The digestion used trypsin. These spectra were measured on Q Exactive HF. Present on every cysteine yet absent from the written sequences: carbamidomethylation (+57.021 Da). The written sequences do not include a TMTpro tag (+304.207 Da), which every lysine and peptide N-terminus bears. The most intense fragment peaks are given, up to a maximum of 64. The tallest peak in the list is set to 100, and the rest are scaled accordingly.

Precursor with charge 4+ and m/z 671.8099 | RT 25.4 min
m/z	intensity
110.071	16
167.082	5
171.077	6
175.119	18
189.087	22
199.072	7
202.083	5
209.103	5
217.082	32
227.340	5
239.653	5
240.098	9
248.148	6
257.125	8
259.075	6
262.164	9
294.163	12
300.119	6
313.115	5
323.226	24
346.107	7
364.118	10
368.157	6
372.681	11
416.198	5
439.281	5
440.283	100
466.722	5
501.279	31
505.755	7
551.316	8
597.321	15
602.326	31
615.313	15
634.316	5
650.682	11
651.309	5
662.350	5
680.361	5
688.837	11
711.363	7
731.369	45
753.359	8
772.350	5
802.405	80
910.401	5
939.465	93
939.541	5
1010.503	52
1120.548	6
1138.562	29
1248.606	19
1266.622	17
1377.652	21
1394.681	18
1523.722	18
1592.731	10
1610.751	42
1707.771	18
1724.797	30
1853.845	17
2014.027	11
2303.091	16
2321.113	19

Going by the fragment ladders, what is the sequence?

Precursor at m/z 671.8099 and 4+, hence neutral mass 2683.210 Da.

In the y series, reading runs from the C-terminus and begins at water plus a proton (19.018):
y1 175.119: +156.101 = R
y? 501.279: +326.160 = a stretch that the mass alone does not identify
y? 602.326: +101.047 = T
y? 731.369: +129.043 = E
y? 802.405: +71.036 = A
y? 939.465: +137.060 = H
y? 1010.503: +71.038 = A
y? 1138.562: +128.059 = Q
y? 1266.622: +128.060 = Q
y? 1394.681: +128.059 = Q
y? 1523.722: +129.041 = E
y? 1610.751: +87.029 = S
y? 1724.797: +114.046 = N
y? 1853.845: +129.048 = E
From the final y ion to the full peptide (MH+): 830.37 = a stretch that the mass alone does not identify

These singly charged ions give only part of the sequence: [830.37 Da]ENSEQQQAHAET[326.160 Da]R.

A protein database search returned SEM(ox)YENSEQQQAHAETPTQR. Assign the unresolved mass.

830.37 = (tmtpro)-SEM(ox)Y (calculated 830.380)
326.160 = PTQ (calculated 326.159)
Total: 2683.210 Da calculated, 2683.210 Da from the precursor.

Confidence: 0.99
Identified fragments: y1 at 175.119 | y4 at 501.279 | y5 at 602.326 | y6 at 731.369 | y7 at 802.405 | y8 at 939.465 | y9 at 1010.503 | y9^2 at 505.755 | y10 at 1138.562 | y11 at 1266.622 | y12 at 1394.681 | y13 at 1523.722 | y14 at 1610.751 | y15 at 1724.797 | y16 at 1853.845 | y10-H2O at 1120.548 | y11-H2O at 1248.606 | y12-NH3 at 1377.652 | y12-H2O^2 at 688.837 | y13-H2O^2 at 753.359 | y14-H2O at 1592.731 | y15-NH3 at 1707.771 | internal-SE-CO at 189.087 | internal-SE-H2O at 199.072 | internal-NS at 202.083 | internal-AH at 209.103 | internal-SE at 217.082 | internal-QQ at 257.125 | imm. H at 110.071